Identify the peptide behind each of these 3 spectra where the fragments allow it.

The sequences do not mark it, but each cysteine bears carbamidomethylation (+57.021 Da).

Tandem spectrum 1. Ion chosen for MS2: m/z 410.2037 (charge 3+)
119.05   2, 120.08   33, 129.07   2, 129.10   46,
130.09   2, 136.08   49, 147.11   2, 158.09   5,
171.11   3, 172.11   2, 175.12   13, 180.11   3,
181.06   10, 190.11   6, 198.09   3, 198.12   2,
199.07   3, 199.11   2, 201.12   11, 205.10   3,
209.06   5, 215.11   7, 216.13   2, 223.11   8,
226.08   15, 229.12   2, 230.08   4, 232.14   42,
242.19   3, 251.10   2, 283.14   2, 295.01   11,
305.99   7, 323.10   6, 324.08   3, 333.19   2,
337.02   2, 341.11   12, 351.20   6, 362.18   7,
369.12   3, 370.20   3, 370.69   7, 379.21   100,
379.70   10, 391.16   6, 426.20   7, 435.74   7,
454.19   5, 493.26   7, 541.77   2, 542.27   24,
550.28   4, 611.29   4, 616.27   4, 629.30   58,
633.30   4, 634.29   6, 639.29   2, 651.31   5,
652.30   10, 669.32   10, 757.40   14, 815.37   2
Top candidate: ENDIKSYFGR - 99%
Bond coverage: 9 of 9
Order taken from the database: none
Assigned peaks: {"120.08": "imm(F)", "136.08": "imm(Y)", "158.09": "y1-NH3", "175.12": "y1", "190.11": "y3^2", "198.12": "int KS-H2O", "201.12": "int DI-CO", "205.10": "int FG", "215.11": "y2-NH3", "216.13": "int KS", "223.11": "int SY-CO", "226.08": "b2-H2O", "229.12": "int DI", "230.08": "int ND", "232.14": "y2", "242.19": "int IK", "251.10": "int SY", "341.11": "b3-H2O", "362.18": "y3-NH3", "370.20": "y6-H2O^2", "370.69": "y6-NH3^2", "379.21": "y3", "435.74": "y7^2", "454.19": "b4-H2O", "493.26": "y8^2", "541.77": "y9-NH3^2", "542.27": "y4", "550.28": "y9^2", "611.29": "y5-H2O", "629.30": "y5", "669.32": "b6-H2O", "757.40": "y6"}

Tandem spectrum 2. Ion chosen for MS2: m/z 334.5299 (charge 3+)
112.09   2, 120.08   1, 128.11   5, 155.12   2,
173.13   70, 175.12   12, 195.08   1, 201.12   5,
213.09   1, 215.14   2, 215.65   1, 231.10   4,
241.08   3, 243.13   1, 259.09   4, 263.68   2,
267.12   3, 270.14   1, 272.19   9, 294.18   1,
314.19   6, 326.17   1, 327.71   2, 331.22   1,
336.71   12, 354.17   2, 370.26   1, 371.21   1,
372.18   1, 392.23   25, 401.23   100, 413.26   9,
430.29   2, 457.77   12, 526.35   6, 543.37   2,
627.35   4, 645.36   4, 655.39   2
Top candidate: SIEEIVRR - 99%
Bond coverage: 7 of 7
Order taken from the database: none
Assigned peaks: {"112.09": "imm(R-NH3)", "173.13": "a2", "175.12": "y1", "201.12": "b2", "215.14": "int IE-CO", "215.65": "y3^2", "231.10": "int EE-CO", "241.08": "int EE-H2O", "243.13": "int IE", "259.09": "int EE", "263.68": "y4-NH3^2", "272.19": "y4^2", "314.19": "y2-NH3", "327.71": "y5-H2O^2", "331.22": "y2", "336.71": "y5^2", "354.17": "int IEE-H2O", "372.18": "int IEE", "392.23": "y6-H2O^2", "401.23": "y6^2", "413.26": "y3-NH3", "430.29": "y3", "457.77": "y7^2", "526.35": "y4-NH3", "543.37": "y4", "655.39": "y5-NH3"}

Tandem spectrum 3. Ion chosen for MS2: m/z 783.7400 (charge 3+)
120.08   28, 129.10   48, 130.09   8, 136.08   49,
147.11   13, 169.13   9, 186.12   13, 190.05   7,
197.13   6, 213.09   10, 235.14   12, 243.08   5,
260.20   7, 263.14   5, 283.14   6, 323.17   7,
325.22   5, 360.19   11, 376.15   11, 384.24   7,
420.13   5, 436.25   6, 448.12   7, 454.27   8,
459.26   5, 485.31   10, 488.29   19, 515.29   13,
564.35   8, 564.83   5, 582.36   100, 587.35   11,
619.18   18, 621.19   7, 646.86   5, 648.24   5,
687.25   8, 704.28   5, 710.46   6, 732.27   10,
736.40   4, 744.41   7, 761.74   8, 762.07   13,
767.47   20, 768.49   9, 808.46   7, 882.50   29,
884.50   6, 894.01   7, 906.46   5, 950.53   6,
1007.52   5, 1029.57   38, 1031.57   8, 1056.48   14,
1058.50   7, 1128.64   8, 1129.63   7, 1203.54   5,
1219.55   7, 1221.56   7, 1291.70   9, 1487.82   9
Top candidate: (ac)-M(ox)MENGIKPVYVFDGKPPQLK - 70%; alternatively (ac)-MM(ox)ENGIKPVYVFDGKPPQLK - 30%
Assigned peaks, taking the likeliest candidate: {"120.08": "imm(F)", "129.10": "y1-H2O", "130.09": "y1-NH3", "136.08": "imm(Y)", "147.11": "y1", "169.13": "int PV-CO", "186.12": "int GK", "190.05": "b1", "197.13": "int PV", "235.14": "int VY-CO", "260.20": "y2", "263.14": "int VY", "323.17": "int PPQ", "325.22": "int KPV", "360.19": "int PVY", "384.24": "y7^2", "436.25": "int PPQL", "459.26": "int PVYV", "485.31": "y4", "488.29": "int KPVY", "515.29": "y9^2", "564.83": "y10^2", "582.36": "y5", "621.19": "b5", "710.46": "y6", "744.41": "y13^2", "767.47": "y7", "808.46": "y14^2", "882.50": "y8", "884.50": "y16-H2O^2", "950.53": "y17^2", "1029.57": "y9", "1058.50": "b9", "1128.64": "y10", "1203.54": "b10-H2O", "1221.56": "b10", "1291.70": "y11", "1487.82": "y13"}

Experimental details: Species: Homo sapiens. Protease for the digest: trypsin. How were the ions fragmented? By HCD.